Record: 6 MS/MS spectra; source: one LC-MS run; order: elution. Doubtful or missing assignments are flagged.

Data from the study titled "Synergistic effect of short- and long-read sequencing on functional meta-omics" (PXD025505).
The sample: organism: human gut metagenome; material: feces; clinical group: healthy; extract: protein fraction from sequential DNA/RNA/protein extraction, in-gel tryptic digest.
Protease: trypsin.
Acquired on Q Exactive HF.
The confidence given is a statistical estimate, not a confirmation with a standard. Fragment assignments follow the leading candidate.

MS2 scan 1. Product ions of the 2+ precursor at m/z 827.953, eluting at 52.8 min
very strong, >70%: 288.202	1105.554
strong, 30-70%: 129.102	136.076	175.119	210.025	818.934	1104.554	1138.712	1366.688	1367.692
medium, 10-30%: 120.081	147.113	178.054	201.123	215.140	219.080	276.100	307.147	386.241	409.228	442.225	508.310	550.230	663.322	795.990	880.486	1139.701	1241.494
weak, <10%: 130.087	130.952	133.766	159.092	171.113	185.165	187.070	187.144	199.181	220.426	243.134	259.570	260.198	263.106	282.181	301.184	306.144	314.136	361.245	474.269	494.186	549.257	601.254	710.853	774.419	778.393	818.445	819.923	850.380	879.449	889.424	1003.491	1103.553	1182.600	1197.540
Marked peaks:
  175.119 y1+
  288.202 y2+
  474.269 y4+
  774.419 y7+
  889.424 y8+
  880.486 b8+
  1366.688 b13+
  818.445 p-H2O++
  818.934 p-NH3++
  282.181 internal-PAI
  1367.692 b13+ iso1
Best hit: RPAIVLDDVSNADLR selected as M+1, 0.35; other, 0.65

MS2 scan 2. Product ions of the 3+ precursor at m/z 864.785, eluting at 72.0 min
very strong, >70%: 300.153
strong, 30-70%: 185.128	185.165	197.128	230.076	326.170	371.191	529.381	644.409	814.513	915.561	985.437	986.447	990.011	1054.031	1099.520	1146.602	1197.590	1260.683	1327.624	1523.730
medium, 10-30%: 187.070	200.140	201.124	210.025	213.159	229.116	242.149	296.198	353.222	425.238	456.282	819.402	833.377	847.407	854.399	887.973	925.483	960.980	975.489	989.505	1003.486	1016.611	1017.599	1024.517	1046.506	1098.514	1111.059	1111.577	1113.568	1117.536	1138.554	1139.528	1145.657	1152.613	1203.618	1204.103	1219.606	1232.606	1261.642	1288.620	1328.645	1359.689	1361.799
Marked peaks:
  529.381 y4+
  644.409 y5+
  814.513 y7+
  915.561 y8+
  1016.611 y9+
  1145.657 y10+
  1260.683 y11+
  989.505 y18++
  1054.031 y19++
  1203.618 y22++
  185.128 b2+
  300.153 b3+
  371.191 b4+
  1117.536 b11+
  200.140 y3-NH3++
  1099.520 b11-H2O+
  187.070 internal-DA
  201.124 internal-LD-CO
  229.116 internal-LD
  230.076 internal-DN
  990.011 y18++ iso1
Best hit: ALDALEGFKGDNVDETTGIDIIKR selected as M+2, 0.65; ALDALEGFKGDN(+0.98)VDETTGIDIIKR selected as M+1, 0.30
A deamidated peptide is hard to tell from a heavier isotope of the unmodified one.

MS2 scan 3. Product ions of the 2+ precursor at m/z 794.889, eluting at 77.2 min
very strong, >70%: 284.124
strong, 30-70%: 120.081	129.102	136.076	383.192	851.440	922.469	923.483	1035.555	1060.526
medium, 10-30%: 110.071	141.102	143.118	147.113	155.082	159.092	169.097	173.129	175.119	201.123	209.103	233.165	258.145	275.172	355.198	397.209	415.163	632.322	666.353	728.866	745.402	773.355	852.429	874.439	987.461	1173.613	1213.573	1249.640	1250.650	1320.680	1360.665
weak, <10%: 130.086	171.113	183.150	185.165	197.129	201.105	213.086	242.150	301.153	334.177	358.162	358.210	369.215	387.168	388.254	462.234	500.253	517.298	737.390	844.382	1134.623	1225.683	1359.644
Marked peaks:
  147.113 y1+
  275.172 y2+
  388.254 y3+
  517.298 y4+
  632.322 y5+
  745.402 y6+
  874.439 y7+
  1060.526 y8+
  1173.613 y9+
  728.866 y12++
  415.163 b4+
  129.102 y1-H2O+
  130.086 y1-NH3+
  258.145 y2-NH3+
  201.105 a2+
  387.168 a4+
  284.124 internal-PGE
  358.162 internal-EID
  397.209 internal-PGEI
  159.092 immonium W
Best hit: MPGEIWEIDEIQK selected as M+1, 0.99
Mods: none
Matched intensity: 36%
Bond coverage: 10 of 12

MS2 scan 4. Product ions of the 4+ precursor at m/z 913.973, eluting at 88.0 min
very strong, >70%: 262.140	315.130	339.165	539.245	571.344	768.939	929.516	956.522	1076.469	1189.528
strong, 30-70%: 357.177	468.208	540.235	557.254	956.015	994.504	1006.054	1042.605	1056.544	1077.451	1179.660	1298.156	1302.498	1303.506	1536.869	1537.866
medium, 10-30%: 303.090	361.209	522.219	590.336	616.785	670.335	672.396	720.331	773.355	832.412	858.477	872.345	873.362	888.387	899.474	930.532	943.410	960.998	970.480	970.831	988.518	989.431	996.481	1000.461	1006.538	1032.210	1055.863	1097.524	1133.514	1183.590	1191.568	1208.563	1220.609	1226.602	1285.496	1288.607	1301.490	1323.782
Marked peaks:
  262.140 y2+
  361.209 y3+
  571.344 y5+
  672.396 y6+
  858.477 y8+
  929.516 y9+
  1042.605 y10+
  1179.660 y11+
  590.336 y11++
  1536.869 y14+
  768.939 y14++
  899.474 y16++
  956.015 y17++
  1298.156 y23++
  970.480 y26+++
  357.177 b3+
  557.254 b5+
  670.335 b6+
  1183.590 y21-H2O++
  339.165 b3-H2O+
  468.208 b4-H2O+
  539.245 b5-H2O+
  540.235 b5-NH3+
  1097.524 b20-NH3++
  315.130 internal-NEA
  956.522 y17++ iso1
  1537.866 y14+ iso1
Best hit: ELNEALAADKPNC(+57.02)DVVIC(+57.02)TPFIHLASVTPIVDK selected as M+3, 0.85; other, 0.15
Mods: carbamidomethylation on C13 and carbamidomethylation on C18
Matched intensity: 55%
Bond coverage: 16 of 32

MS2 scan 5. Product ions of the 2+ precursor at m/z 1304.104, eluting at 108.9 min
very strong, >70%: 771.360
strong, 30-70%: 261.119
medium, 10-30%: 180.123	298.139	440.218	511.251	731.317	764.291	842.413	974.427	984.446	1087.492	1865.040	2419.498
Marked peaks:
  261.119 y2+
  771.360 y8+
  842.413 y9+
  974.427 b9+
  1087.492 b10+
  298.139 internal-APE
  511.251 internal-PEAAAA
Best hit: DATQENIMALATQFETAPEAAAANQ selected as M+1, 0.55; other, 0.45

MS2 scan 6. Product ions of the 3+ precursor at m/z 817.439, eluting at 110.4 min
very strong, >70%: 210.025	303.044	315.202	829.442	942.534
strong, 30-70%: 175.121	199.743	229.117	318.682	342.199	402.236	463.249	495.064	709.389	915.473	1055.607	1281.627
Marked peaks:
  315.202 y3+
  402.236 y4+
  829.442 y8+
  942.534 y9+
  1055.607 y10+
  229.117 b2+
  342.199 b3+
  1281.627 b11+
  463.249 y9-NH3++
Best hit: IDIINWDENPAILIENALSPAK selected as M+1, 0.85; other, 0.15
Mods: none
Matched intensity: 56%
Bond coverage: 8 of 21